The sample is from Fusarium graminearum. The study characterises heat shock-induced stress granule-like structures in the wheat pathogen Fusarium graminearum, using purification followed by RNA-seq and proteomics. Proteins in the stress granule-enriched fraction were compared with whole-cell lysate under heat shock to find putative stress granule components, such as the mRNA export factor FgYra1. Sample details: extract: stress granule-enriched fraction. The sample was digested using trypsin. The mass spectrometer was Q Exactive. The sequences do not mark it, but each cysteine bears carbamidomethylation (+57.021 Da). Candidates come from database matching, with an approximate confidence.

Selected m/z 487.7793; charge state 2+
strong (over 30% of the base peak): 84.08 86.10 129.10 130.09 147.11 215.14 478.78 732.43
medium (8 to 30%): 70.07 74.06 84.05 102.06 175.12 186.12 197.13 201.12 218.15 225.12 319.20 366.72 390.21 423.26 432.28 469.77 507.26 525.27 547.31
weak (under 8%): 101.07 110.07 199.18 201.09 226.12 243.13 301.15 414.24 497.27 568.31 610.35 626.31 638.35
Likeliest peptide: ELGKDITAK
Match confidence: almost certain
Alternatives: nothing close
Chemical formula: C42H75N11O15
Share of listed intensity explained: 86%
Bond coverage: 7 of 8
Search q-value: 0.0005
Protein: Uncharacterized protein (FUG_LOCUS531, A0A2H3FL54)
Organism: Gibberella zeae
Precursor neutral mass: 973.544 Da
What each peak is:
- 147.11: y1
- 218.15: y2
- 319.20: y3
- 432.28: y4
- 547.31: y5
- 732.43: y7
- 366.72: y7 2+
- 423.26: y8 2+
- 243.13: b2
- 129.10: y1-H2O
- 130.09: y1-NH3
- 201.12: y2-NH3
- 225.12: b2-H2O
- 525.27: b5-H2O
- 102.06: a1
- 215.14: a2
- 478.78: precursor-H2O 2+
- 186.12: int(GK)
- 301.15: int(GKD)
- 414.24: int(LGKD)
- 74.06: immonium T
- 84.05: immonium E-H2O
- 84.08: immonium K-NH3
- 86.10: immonium L/I